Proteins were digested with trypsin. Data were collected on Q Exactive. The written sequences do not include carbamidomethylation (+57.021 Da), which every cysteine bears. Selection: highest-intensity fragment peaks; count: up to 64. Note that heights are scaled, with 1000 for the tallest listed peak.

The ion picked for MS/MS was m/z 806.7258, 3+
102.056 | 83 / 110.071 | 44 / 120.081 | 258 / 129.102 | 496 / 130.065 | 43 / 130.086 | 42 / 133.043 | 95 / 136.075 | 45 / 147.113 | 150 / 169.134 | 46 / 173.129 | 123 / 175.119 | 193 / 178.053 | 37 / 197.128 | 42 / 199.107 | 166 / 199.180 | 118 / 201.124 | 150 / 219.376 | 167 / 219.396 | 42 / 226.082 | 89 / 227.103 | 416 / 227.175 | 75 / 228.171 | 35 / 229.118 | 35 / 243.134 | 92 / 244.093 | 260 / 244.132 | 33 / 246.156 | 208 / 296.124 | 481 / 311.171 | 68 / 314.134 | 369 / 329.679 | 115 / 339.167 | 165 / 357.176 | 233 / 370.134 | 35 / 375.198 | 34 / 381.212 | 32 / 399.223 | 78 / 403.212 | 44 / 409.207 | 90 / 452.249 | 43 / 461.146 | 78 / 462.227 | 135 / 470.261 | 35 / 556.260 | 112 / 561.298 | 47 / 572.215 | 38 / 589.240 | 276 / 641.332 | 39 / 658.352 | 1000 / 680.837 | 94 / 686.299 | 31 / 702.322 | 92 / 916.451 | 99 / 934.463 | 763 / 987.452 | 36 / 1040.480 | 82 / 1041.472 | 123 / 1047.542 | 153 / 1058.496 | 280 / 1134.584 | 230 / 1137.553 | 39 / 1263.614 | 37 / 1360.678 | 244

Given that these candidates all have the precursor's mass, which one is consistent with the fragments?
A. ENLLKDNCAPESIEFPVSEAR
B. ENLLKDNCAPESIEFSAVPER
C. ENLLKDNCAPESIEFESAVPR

Pick A, ENLLKDNCAPESIEFPVSEAR.

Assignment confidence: firm
Fragment assignments:
  658.352 y6
  934.463 y8
  296.124 internal PES-H2O
  227.103 internal PE
  314.134 internal PES
  1058.496 b9
  244.093 b2
  120.081 immonium F
  1360.678 y12
  357.176 b3
  1134.584 y10
  246.156 y2
  175.119 y1
  199.107 internal PE-CO
  339.167 b3-H2O
  1047.542 y9
  201.124 internal SI
  462.227 y4
  173.129 internal SI-CO
  1041.472 b9-NH3
  199.180 internal LL-CO
  329.679 y6²⁺
  556.260 internal PESIE
  916.451 y8-H2O
  133.043 immonium C(cam)
  680.837 y12²⁺
  243.134 internal IE
  226.082 b2-H2O
  102.056 a1
  1040.480 b9-H2O
  461.146 internal DNCA
  227.175 internal LL
  561.298 y5
  169.134 internal PV-CO
  403.212 y7²⁺
  452.249 b4-H2O
  197.128 internal PV
  1137.553 b10-H2O
  641.332 y6-NH3
  1263.614 y11
  987.452 b8
  470.261 b4
  375.198 y3